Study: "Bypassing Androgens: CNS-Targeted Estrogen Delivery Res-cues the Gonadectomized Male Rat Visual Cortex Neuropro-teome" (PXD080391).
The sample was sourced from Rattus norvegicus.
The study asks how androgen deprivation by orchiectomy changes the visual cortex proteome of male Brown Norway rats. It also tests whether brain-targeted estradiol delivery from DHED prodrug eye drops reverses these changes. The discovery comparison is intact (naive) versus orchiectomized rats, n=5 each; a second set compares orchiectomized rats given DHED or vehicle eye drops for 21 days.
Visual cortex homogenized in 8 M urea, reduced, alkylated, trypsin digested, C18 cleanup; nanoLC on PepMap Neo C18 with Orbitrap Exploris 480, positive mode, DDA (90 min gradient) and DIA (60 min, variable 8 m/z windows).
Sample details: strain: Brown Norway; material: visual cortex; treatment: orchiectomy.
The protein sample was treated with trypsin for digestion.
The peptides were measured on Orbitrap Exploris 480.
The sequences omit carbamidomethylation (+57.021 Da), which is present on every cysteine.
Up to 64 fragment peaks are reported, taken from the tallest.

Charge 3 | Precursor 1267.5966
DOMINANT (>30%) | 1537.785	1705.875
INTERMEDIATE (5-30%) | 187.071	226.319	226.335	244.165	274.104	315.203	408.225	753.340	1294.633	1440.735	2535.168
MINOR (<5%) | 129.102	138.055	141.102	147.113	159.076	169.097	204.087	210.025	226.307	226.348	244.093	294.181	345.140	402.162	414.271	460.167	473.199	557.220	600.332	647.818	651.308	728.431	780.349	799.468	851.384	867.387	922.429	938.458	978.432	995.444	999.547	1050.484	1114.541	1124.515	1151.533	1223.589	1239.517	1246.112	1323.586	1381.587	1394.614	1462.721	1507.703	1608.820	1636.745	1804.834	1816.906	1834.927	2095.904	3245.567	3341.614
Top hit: GEGESPPVNGADEAAGATGDAIEPAPPSQEAEAKGEVAPK (near certain)
PTMs: none | Chemical formula: C159H250N44O64 | Calculated monoisotopic mass: 3799.7660 Da | Explained intensity: 66% | Bonds covered: 23 of 39 | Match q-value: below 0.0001 | Protein: MARCKS-related protein (Marcksl1, Q9EPH2) | Protein positions: 44-83 | Species: Rattus norvegicus | Precursor neutral mass: 3799.768 Da
Labelled peaks:
129.102  y1-18
141.102  int(PA-28)
147.113  y1
159.076  a2
169.097  int(PA)
187.071  b2
244.093  b3
244.165  y2
274.104  int(GES)
294.181  int(PPV)
315.203  y3
345.140  int(SQE)
408.225  int(PPVN)
414.271  y4
460.167  b5
557.220  b6
600.332  y6
728.431  y7
753.340  b8
799.468  y8
867.387  b9
995.444  b11
999.547  y10
1239.517  b13
1246.112  y26^2
1381.587  b15
1440.735  y14
1537.785  y15
1608.820  y16
1705.875  y17
1816.906  y18-18
1834.927  y18
2095.904  b23
3341.614  y35